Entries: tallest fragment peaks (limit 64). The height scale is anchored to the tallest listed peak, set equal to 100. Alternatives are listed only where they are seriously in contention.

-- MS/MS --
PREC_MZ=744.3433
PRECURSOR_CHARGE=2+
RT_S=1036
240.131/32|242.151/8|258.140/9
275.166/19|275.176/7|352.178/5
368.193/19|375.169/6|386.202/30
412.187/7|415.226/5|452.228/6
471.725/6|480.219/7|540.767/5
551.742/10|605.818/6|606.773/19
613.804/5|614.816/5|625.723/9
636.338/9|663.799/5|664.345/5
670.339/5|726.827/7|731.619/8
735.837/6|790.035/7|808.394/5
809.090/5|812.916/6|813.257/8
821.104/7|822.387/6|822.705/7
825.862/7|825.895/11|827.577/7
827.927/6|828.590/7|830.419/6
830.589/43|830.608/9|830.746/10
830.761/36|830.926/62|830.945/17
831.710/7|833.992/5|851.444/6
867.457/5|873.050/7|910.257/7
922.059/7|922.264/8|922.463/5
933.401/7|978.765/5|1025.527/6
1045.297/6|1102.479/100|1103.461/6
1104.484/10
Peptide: GSLQPGTSHVNEFD
Estimated probability: 60%
Other candidates: none found
Observed mass: 1486.672 Da
Labelled peaks:
| m/z | ion |
|---|---|
| 240.131 | b3-H2O |
| 258.140 | b3 |
| 368.193 | b4-H2O |
| 386.202 | b4 |
| 480.219 | int HVNE |
| 551.742 | y10(2+) |
| 606.773 | y11-H2O(2+) |
| 663.799 | y12-NH3(2+) |
| 735.837 | precursor-NH3(2+) |
| 1102.479 | y10 |

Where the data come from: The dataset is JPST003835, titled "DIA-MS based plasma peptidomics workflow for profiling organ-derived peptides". Sample origin: Mus musculus. Sample details: material: pancreas; extract: endogenous peptide extract. The peptides were not produced by a protease digestion step. Measurements were performed with timsTOF HT as the instrument.